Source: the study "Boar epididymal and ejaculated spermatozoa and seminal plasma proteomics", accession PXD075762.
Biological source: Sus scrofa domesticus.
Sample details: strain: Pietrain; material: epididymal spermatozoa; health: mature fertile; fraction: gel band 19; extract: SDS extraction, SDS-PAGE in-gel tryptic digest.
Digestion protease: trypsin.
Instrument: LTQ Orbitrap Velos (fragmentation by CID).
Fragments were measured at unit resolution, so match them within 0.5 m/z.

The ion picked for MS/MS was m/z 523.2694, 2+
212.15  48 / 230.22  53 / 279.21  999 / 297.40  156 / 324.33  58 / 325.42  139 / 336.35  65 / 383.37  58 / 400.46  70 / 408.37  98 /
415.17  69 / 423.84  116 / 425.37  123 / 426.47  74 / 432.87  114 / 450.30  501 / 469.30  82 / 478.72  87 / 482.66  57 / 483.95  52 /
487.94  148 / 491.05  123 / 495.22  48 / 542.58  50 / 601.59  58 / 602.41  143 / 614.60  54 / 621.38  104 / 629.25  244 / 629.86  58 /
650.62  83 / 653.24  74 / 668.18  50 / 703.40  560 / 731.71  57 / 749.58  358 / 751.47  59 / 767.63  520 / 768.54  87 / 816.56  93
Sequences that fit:
1. AGTITSHVPY [99%]
Modified residues: none
Calculated mass: 1044.5240 Da
Bond coverage: 6 of 9
Neutral mass: 1044.524 Da
Termini: one end was not made by the enzyme
Order taken from the database: G2-T3, S6-V8
Explained peaks: y2 279.21 | y6 703.40 | b8 767.63 | y8-H2O²⁺ 450.30 | b8-H2O 749.58 | y9²⁺ 487.94 | y5 602.41 | b4-H2O 325.42 | b9²⁺ 432.87 | y7 816.56 | b8 isotope 768.54 | b3 230.22 | b3-H2O 212.15